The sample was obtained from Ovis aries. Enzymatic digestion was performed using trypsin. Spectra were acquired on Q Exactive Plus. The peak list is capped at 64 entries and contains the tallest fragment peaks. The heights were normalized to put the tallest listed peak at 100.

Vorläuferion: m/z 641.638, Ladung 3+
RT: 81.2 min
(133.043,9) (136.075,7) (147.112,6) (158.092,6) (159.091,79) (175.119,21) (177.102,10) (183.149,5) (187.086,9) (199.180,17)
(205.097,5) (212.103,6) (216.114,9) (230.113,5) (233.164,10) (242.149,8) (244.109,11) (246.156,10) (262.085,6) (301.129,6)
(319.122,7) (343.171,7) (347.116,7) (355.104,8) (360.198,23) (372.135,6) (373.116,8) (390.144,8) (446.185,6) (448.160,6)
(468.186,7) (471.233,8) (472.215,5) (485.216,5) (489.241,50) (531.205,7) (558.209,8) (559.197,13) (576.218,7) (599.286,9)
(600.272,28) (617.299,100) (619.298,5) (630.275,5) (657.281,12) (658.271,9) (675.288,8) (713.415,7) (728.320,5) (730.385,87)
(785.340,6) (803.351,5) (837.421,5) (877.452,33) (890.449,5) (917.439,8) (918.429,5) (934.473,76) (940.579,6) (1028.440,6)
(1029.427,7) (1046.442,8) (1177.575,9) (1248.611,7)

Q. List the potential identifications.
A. QTC(+57.02)WVAGWGFLQENAR
Match probability: 0.99

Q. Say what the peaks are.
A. {"133.043": "immonium C(cam)", "158.092": "y1-NH3", "159.091": "immonium W", "175.119": "y1", "177.102": "internal GF-CO", "205.097": "internal GF", "212.103": "b2-H2O", "216.114": "internal GW-CO", "230.113": "b2", "242.149": "internal LQ", "244.109": "internal GW", "246.156": "y2", "262.085": "internal TC(+57.02)", "301.129": "internal GWG", "319.122": "internal C(+57.02)W-CO", "343.171": "y3-NH3", "347.116": "internal C(+57.02)W", "360.198": "y3", "372.135": "b3-H2O", "373.116": "b3-NH3", "390.144": "b3", "446.185": "internal C(+57.02)WV", "471.233": "y4-H2O", "472.215": "y4-NH3", "489.241": "y4", "558.209": "b4-H2O", "559.197": "b4-NH3", "576.218": "b4", "599.286": "y5-H2O", "600.272": "y5-NH3", "617.299": "y5", "657.281": "b5-H2O", "658.271": "b5-NH3", "675.288": "b5", "728.320": "b6-H2O", "730.385": "y6", "785.340": "b7-H2O", "803.351": "b7", "877.452": "y7", "917.439": "y8-NH3", "934.473": "y8", "1028.440": "b9-H2O", "1029.427": "b9-NH3", "1046.442": "b9", "1177.575": "y10", "1248.611": "y11"}

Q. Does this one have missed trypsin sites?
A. Missed cleavages: none.

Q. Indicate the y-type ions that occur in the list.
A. y1, y2, y3, y4, y5, y6, y7, y8, y10 and y11.

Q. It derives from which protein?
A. Acrosin (ACR, Q9GL10), residues 173 to 188; number of other genes with the same peptide: 1.

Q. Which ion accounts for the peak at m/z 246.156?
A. m/z 246.156 is labelled y2, which refers to the last 2 residues (AR), charge 1+.